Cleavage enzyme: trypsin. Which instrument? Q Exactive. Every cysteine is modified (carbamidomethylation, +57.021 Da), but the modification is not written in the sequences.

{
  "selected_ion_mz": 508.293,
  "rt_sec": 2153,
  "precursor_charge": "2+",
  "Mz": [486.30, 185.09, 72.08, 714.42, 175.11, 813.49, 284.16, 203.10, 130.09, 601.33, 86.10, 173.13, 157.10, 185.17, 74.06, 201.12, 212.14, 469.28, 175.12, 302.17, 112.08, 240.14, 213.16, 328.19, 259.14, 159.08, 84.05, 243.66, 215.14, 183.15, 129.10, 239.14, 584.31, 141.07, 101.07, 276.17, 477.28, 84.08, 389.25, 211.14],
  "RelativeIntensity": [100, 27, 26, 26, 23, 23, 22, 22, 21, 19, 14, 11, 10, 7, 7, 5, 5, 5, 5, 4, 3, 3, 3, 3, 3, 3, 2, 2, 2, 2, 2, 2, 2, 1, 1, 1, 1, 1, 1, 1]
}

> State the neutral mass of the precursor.
1014.571 Da = 2 × (m/z − 1.00728).

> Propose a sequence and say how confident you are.
TTVLDPITR [confident]

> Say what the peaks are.
175.12 -> y1 | 276.17 -> y2 | 389.25 -> y3 | 486.30 -> y4 | 243.66 -> y4(2+) | 601.33 -> y5 | 714.42 -> y6 | 813.49 -> y7 | 203.10 -> b2 | 302.17 -> b3 | 259.14 -> y2-17 | 469.28 -> y4-17 | 584.31 -> y5-17 | 185.09 -> b2-18 | 284.16 -> b3-18 | 74.06 -> a1 | 175.11 -> a2 | 173.13 -> int. TV-28 | 183.15 -> int. PI-28 | 185.17 -> int. VL-28 | 201.12 -> int. TV | 211.14 -> int. PI | 213.16 -> int. VL | 215.14 -> int. IT | 328.19 -> int. VLD | 72.08 -> V immonium | 86.10 -> L/I immonium

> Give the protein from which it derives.
BAR domain-containing protein (FUG_LOCUS511780, A0A2H3HMQ9, Gibberella zeae), residues 112 to 120.

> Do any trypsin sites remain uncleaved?
No missed cleavages.

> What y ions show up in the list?
y1, y2, y3, y4, y5, y6 and y7.